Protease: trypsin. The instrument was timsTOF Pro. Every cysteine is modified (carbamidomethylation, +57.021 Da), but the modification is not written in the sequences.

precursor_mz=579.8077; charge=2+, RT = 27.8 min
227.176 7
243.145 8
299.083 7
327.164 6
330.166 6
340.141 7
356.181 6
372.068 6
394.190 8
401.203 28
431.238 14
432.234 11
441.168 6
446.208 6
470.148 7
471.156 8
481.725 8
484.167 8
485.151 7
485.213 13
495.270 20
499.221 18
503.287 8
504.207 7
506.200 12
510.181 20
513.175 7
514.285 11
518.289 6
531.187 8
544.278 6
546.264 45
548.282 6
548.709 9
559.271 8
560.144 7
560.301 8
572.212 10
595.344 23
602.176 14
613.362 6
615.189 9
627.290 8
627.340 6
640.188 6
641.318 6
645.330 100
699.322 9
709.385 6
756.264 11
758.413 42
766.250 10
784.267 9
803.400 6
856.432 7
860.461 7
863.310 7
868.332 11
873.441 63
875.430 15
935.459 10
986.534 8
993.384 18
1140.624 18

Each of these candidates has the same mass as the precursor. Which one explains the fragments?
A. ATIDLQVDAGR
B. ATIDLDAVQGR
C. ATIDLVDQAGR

Candidate C, ATIDLVDQAGR. In terms of matched b and y ions, the counts are 7 for A, 6 for B and 10 for C.

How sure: 99%
Assigned peaks:
TID internal	330.166
b4	401.203
y4	431.238
b5	514.285
y5	546.264
b6-H2O	595.344
b6	613.362
y6	645.330
y7	758.413
b8	856.432
y8	873.441
y9	986.534